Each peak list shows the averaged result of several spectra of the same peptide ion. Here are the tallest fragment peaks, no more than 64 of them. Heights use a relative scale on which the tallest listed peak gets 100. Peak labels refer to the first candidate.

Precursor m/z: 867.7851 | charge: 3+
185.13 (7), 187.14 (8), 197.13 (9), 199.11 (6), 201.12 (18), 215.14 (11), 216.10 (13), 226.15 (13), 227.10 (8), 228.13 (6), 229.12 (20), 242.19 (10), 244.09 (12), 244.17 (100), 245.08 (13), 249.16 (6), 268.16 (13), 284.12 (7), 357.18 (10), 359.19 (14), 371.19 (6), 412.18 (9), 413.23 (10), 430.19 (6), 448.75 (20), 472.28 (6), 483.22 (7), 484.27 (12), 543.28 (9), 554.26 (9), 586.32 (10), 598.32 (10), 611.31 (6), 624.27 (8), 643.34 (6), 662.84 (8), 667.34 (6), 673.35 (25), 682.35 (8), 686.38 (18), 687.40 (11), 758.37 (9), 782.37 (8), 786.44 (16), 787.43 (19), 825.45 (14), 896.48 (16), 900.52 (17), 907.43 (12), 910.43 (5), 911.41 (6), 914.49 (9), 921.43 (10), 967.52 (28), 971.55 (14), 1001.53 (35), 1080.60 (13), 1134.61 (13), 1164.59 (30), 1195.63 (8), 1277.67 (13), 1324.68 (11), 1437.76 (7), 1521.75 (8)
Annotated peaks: internal AL at 185.13, internal TL-CO at 187.14, internal TL-H2O at 197.13, internal PE-CO at 199.11, internal LS at 201.12, internal TL at 215.14, internal SQ at 216.10, y2-H2O at 226.15, internal PE at 227.10, internal NL at 228.13, internal LD at 229.12, internal LK at 242.19, y2 at 244.17, internal DQ[Deamidated] at 245.08, b3-H2O at 268.16, internal PEG at 284.12, y3 at 359.19, internal AALD at 371.19, internal PEGQ at 412.18, b8++ at 413.23, internal SNLD at 430.19, b9++ at 448.75, y4 at 472.28, internal PEGQA at 483.22, b10++ at 484.27, internal PEGQAA at 554.26, y5 at 586.32, b12++ at 598.32, b13++ at 662.84, y6 at 673.35, y7 at 786.44, b8 at 825.45, b9 at 896.48, y8 at 914.49, b10 at 967.52, y9 at 1001.53, b11 at 1080.60, y10 at 1164.59, b12 at 1195.63, y11 at 1277.67, b13 at 1324.68, b14 at 1437.76, y13 at 1521.75
Assignment: ATLKPEGQAALDQ[Deamidated]LYSQLSNLDPK
Match probability: 0.99
Other contenders: none found
Modified residues: deamidation on Q13
Molecular formula: C114H185N29O40
Calculated mass: 2600.3334 Da
Matched intensity: 74%
Backbone bonds with an ion: 15 of 23
Protein: Outer membrane protein A (ompA, P0A910)
Residues whose order the peaks leave open: A1-Q8, P23-K24

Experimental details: The sample was prepared from Escherichia coli. Fragmentation type: HCD.